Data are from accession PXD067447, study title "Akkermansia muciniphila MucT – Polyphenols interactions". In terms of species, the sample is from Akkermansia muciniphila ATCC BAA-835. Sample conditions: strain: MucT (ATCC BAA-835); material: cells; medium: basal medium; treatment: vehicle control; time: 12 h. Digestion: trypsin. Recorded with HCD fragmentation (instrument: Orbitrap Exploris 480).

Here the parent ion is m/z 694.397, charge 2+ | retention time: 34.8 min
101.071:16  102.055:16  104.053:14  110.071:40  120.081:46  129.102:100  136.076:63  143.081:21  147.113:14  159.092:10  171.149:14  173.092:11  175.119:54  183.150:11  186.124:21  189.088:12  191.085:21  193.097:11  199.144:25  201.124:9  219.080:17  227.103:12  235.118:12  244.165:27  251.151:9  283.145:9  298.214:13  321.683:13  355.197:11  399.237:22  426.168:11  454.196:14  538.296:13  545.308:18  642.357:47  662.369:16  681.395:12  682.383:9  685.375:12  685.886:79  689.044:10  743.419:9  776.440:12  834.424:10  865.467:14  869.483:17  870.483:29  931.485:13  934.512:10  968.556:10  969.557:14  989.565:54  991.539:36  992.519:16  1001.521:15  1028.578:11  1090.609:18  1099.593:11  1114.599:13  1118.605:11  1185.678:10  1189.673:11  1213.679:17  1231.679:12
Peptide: RLEPAFVGMLVR (confidence 0.99)
Mods: none | Calculated monoisotopic mass: 1386.7806 Da | Matched intensity: 30% | Protein match: Uncharacterized protein (Amuc_0150, B2ULV0) | Position in protein: 269-280 | Protein's organism: Akkermansia muciniphila
Peak annotations: {"102.055": "imm. E", "104.053": "imm. M", "120.081": "imm. F", "175.119": "y1", "399.237": "b3", "685.886": "parent-NH3^2", "870.483": "b8", "989.565": "y9", "1001.521": "b9", "1114.599": "b10", "1118.605": "y10", "1185.678": "a11", "1213.679": "b11", "1231.679": "y11"}
Likely also present: SMFYDLPEKVNLPPVSSR, charge 3, m/z 693.69; its peaks: b2 219.080, y5 545.308, y6 642.357, y8 869.483, y9 968.556